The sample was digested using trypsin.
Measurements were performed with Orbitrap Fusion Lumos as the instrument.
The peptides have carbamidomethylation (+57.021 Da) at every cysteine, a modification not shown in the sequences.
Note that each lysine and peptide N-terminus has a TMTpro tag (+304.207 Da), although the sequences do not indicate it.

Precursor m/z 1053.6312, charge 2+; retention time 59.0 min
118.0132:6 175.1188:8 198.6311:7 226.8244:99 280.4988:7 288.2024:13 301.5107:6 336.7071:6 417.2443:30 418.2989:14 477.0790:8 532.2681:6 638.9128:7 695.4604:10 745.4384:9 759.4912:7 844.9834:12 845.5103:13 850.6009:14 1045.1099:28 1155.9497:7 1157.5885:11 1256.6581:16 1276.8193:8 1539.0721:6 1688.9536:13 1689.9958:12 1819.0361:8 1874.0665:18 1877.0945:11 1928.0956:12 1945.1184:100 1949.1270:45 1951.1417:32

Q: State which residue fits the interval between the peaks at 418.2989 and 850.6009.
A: The step is 432.3020; lysine (K) with a TMTpro tag has residue mass 432.3021 and matches it.

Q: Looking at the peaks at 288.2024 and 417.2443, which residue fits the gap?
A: That is a gap of 129.0419, so it matches glutamate (E) (residue mass 129.0426).

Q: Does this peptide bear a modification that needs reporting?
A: No modification to report.

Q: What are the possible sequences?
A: LKVQAQIQGDEIR
How sure: very high

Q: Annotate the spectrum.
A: {"417.2443": "y3", "1045.1099": "precursor-NH3(2+)", "1256.6581": "y11", "418.2989": "b1", "850.6009": "b2", "288.2024": "y2", "1688.9536": "y12", "845.5103": "b10(2+)", "1689.9958": "b10", "844.9834": "y12(2+)", "1157.5885": "y10", "695.4604": "b7(2+)", "175.1188": "y1", "1819.0361": "b11", "1276.8193": "b6", "759.4912": "b8(2+)", "638.9128": "b6(2+)", "532.2681": "y4"}

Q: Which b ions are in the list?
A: b1, b2, b6, b7, b8, b10 and b11.